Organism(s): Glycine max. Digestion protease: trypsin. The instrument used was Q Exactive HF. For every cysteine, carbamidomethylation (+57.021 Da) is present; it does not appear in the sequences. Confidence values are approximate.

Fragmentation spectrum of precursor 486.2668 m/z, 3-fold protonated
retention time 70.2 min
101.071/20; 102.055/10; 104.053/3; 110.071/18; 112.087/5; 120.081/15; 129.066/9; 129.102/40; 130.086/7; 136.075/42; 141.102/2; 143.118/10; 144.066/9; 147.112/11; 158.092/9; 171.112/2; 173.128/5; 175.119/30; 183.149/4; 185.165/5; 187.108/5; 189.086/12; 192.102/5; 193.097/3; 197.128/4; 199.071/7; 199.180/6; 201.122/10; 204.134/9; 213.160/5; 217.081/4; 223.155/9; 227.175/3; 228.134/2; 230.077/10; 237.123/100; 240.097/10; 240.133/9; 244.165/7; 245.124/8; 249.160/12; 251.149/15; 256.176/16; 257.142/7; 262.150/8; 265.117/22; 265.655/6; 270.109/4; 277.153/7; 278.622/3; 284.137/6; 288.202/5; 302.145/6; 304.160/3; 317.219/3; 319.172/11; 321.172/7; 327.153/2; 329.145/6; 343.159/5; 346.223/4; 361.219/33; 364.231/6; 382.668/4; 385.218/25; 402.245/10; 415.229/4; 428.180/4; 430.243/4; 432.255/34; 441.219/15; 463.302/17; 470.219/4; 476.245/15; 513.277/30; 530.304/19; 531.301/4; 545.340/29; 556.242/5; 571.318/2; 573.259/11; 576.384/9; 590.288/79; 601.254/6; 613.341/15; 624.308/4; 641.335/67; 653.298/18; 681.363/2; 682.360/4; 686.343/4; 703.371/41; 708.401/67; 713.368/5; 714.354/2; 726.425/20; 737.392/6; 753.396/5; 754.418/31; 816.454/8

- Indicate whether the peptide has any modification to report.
  The answer is no.

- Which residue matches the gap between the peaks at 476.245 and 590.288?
  The gap amounts to 114.043; the matching residue is asparagine (N) at residue mass 114.043.

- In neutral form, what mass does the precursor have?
  Multiplying (m/z − 1.00728) by 3 gives a neutral mass of 1455.779 Da.

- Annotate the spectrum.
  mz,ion
101.071,immonium Q
102.055,immonium E
112.087,immonium R-NH3
120.081,b2-NH3^2+
158.092,y1-NH3
175.119,y1
245.124,y2-NH3
256.176,b2
257.142,b4^2+
262.150,y2
321.172,b5^2+
329.145,NDV internal
343.159,IND internal
361.219,y3
385.218,b3
476.245,y4
513.277,b4
573.259,y5-NH3
590.288,y5
613.341,a5
624.308,b5-NH3
641.335,b5
686.343,y6-NH3
703.371,y6
726.425,a6
737.392,b6-NH3
754.418,b6
816.454,y7

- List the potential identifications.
  RVEQQLINDVSR
Probability correct: 99%
Likely interfering peptide: TYYIISGR, 2+, precursor 486.76. Ions: b2 265.117, y3 319.172, b3 428.180, y4 432.255, y5 545.340, y6 708.401